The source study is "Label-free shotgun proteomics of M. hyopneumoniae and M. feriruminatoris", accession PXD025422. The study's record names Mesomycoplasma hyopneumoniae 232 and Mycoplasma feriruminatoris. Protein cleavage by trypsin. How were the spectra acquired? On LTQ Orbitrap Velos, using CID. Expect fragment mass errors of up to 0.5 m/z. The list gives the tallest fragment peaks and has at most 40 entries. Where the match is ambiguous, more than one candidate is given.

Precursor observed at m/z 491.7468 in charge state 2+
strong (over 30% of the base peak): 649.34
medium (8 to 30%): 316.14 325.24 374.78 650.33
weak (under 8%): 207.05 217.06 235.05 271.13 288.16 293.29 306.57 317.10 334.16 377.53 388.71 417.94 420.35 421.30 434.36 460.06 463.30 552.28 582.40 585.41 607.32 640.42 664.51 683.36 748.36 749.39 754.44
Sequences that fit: {"FSVPMVM[Oxidation]R": "55%", "FSVPM[Oxidation]VMR": "40%"}
Protein match: Pyruvate dehydrogenase (Lipoamide) e1-beta chain (pdhB, Q601D8) | Location: 114-121
Fragment assignments (best match): 207.05 = a2 | 217.06 = b2-18 | 235.05 = b2 | 316.14 = b3-18 | 325.24 = y5^2 | 334.16 = b3 | 374.78 = y6^2 | 421.30 = y3 | 552.28 = y4 | 649.34 = y5 | 650.33 = y5+i | 748.36 = y6 | 749.39 = y6+i